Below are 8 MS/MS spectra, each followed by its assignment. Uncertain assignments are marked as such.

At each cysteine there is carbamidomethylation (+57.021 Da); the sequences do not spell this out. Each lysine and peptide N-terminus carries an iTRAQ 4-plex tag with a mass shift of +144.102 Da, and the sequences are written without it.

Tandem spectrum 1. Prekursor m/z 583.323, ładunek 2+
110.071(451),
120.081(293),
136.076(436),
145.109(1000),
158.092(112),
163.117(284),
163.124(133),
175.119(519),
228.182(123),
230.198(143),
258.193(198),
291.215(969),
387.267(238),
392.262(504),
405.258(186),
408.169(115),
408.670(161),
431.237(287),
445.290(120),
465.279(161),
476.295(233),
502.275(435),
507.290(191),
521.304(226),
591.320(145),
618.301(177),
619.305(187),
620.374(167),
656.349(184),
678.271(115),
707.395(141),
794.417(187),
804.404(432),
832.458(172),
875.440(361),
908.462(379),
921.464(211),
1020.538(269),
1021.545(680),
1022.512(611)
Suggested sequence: INSWETK
Probability: 0.95
Elemental formula: C47[13C]6H84N12[15N]2O15 | Protein's organism: Mus musculus
Matched peaks: 145.109 tag ion | 230.198 a1 | 258.193 b1 | 291.215 y1 | 392.262 y2 | 521.304 y3 | 794.417 y5 | 875.440 b6 | 908.462 y6

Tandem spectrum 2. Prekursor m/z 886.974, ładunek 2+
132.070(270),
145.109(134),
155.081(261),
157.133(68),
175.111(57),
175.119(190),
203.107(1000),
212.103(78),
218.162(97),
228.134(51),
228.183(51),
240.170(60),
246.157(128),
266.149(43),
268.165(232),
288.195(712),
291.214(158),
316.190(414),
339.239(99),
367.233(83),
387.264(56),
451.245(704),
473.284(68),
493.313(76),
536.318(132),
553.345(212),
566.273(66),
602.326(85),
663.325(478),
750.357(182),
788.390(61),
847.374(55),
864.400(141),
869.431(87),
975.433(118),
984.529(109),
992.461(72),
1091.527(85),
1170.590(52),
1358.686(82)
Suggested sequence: no reliable match

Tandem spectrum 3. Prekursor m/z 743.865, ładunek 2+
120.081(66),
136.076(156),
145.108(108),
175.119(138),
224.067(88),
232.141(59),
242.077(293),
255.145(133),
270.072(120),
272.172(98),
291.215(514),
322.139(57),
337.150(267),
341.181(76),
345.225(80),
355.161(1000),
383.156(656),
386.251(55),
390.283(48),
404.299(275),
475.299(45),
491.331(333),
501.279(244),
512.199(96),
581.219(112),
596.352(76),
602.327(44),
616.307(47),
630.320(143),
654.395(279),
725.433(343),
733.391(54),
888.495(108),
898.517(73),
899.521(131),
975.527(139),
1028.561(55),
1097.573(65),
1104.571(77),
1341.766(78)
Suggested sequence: no reliable match

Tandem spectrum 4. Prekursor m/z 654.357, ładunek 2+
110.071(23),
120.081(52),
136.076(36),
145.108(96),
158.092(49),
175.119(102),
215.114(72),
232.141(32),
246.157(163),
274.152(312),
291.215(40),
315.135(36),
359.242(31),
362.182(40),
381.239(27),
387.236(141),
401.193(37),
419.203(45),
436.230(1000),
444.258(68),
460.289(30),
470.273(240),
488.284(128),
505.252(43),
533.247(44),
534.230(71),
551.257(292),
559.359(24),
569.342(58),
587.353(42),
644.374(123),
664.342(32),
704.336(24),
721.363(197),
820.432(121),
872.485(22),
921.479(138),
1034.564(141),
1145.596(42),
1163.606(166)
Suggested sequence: no peptide assigned

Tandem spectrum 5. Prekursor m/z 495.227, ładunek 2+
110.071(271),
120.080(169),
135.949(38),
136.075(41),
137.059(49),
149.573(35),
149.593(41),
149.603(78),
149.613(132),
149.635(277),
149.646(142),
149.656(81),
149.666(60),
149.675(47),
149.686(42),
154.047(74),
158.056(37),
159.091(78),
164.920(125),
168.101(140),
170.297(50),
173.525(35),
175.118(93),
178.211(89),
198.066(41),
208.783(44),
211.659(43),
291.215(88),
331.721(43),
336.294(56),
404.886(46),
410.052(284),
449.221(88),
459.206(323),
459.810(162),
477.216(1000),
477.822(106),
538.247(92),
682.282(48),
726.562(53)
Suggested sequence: none found

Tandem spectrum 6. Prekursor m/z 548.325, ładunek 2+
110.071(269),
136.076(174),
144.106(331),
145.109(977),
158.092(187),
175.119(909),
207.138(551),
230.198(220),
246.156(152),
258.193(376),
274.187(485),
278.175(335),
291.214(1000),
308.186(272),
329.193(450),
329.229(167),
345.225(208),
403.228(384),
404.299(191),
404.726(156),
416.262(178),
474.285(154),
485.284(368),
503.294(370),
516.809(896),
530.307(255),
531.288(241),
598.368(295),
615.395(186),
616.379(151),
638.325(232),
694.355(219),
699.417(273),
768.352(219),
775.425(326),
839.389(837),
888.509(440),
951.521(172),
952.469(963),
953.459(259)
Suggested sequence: TVYSRVAR
Probability: 0.50
Other possibilities: LSIYGRSR 0.05
The fragments do not clearly separate these candidates.
Matched peaks, taking the likeliest candidate: 136.076 imm. Y | 145.109 tag ion | 158.092 y1-NH3 | 175.119 y1 | 246.156 b1 | 345.225 b2

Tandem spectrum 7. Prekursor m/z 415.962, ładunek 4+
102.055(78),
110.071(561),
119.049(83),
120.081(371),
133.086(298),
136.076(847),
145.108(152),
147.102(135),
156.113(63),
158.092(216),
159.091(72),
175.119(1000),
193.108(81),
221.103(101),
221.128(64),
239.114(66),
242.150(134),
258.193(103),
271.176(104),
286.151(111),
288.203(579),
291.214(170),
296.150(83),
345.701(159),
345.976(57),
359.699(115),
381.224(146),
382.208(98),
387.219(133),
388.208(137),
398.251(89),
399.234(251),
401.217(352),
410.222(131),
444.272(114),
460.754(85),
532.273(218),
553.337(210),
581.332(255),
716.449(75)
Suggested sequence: not identified

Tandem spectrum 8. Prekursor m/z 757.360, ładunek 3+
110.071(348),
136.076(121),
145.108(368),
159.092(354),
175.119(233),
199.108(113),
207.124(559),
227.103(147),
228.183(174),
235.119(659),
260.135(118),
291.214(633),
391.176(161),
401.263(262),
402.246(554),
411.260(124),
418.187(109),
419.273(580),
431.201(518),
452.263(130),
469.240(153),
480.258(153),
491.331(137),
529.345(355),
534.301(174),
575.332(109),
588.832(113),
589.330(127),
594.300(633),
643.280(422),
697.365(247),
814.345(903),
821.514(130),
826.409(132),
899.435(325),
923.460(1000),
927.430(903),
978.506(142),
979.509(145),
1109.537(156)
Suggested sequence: not identified

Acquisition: Sample organism: Mus musculus. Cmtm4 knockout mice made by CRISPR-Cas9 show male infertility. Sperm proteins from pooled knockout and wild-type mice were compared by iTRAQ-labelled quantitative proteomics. Conditions of this sample: material: sperm; itraq mix: Cmtm4 knockout and wild type. Protease: trypsin. Measurements were performed with Q Exactive as the instrument.